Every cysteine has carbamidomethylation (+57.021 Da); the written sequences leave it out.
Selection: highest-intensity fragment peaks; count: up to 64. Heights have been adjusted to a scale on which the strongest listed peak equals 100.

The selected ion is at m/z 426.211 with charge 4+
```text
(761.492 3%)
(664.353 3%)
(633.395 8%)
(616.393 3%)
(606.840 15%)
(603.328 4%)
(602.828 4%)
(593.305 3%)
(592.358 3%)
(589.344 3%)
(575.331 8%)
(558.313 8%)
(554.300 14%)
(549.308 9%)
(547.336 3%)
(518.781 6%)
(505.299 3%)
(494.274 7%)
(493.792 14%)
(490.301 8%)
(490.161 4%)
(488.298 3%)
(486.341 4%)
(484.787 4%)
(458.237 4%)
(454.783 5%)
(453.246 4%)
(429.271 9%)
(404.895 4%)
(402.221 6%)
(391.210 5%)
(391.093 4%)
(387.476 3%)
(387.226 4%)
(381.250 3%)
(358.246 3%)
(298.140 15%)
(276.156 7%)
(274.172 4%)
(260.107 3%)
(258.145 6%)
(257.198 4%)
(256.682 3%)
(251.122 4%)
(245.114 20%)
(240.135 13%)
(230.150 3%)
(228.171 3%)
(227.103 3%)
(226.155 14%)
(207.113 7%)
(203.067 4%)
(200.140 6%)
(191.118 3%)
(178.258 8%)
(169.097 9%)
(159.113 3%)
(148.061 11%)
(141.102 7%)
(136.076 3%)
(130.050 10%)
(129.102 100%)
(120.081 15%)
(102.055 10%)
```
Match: VCDDPEELRGKVRE
Certainty: 0.99
Chemical formula: C69H116N22O26S
Explained intensity: 21%
Neutral mass: 1700.815 Da
Residues the ladder does not order: V1-C2, L8-R13
Fragment annotation: 148.06 = y1, 429.27 = y7++, 493.79 = y8++, 558.31 = y9++, 606.84 = y10++, 404.90 = y10+++, 664.35 = y11++, 260.11 = b2, 490.16 = b4, 130.05 = y1-H2O, 484.79 = y8-H2O++, 549.31 = y9-H2O++, 102.06 = immonium E

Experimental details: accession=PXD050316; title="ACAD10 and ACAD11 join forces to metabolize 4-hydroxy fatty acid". This one is from Homo sapiens. Sample conditions: material: cell lysate affinity pull-down; extract: anti-HA pull-down. The protease here was Glu-C. Data were collected with HCD fragmentation on Orbitrap Fusion Lumos.